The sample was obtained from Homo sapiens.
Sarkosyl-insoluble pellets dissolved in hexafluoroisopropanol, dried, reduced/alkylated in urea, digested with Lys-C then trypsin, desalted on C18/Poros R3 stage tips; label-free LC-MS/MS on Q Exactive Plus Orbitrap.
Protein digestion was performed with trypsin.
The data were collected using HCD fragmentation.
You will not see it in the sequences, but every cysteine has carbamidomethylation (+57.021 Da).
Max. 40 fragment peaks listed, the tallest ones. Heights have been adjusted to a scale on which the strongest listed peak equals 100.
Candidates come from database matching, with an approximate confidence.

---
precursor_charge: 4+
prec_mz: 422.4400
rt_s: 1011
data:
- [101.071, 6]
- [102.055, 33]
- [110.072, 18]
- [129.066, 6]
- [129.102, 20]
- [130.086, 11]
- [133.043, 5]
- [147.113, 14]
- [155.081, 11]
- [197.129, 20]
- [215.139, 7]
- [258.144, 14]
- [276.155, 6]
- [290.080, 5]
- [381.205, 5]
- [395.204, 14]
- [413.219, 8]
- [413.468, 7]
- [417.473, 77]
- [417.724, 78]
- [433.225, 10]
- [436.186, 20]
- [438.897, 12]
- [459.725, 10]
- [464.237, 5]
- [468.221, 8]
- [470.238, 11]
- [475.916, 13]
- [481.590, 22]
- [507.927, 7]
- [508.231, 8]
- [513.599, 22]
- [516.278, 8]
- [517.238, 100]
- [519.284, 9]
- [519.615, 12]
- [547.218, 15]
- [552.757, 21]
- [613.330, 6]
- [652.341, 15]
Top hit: EAERLAHEDAECEK
Est. probability: 60%
Next best: other, probability 40%
Neutral mass: 1685.731 Da
Peaks accounted for:
147.113  y1 +K
276.155  y2 +E
436.186  y3 +C
129.102  y1-H2O
130.086  y1-NH3
258.144  y2-H2O
547.218  y4-H2O
468.221  b4-H2O
652.341  b6-H2O
395.204  b7-H2O++
459.725  b8-H2O++
517.238  b9-H2O++
552.757  b10-H2O++
102.055  a1
290.080  int EC
110.072  immonium H
133.043  immonium C(cam)